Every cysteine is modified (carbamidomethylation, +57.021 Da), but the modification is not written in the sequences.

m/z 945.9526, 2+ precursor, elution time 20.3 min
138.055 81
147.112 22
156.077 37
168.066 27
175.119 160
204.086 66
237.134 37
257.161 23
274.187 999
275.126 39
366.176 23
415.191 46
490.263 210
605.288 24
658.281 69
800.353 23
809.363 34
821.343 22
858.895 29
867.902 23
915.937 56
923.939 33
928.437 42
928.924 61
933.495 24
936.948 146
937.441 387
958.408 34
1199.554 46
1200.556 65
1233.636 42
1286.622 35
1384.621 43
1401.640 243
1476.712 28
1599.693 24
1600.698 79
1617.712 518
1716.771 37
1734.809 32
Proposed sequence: REENEYHSLKDTDVR (99%)
Modified residues: none
Monoisotopic mass: 1889.8868 Da
Bonds covered: 9 of 14
Measured neutral mass: 1889.891 Da
Assignments: 175.119 is y1; 257.161 is y2-NH3; 274.187 is y2; 415.191 is b3; 490.263 is y4; 605.288 is y5; 658.281 is b5; 800.353 is b13-H2O++; 809.363 is b13++; 821.343 is b6; 858.895 is b14++; 867.902 is y14++; 933.495 is y8; 936.948 is p-H2O++; 937.441 is p-NH3++; 958.408 is b7; 1233.636 is y10; 1286.622 is b10; 1384.621 is b11-NH3; 1401.640 is b11; 1476.712 is y12; 1599.693 is b13-H2O; 1600.698 is b13-NH3; 1617.712 is b13; 1716.771 is b14; 1734.809 is y14

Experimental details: Origin (species): Trichuris suis. Protease for the digest: trypsin. Spectrometer: Q Exactive.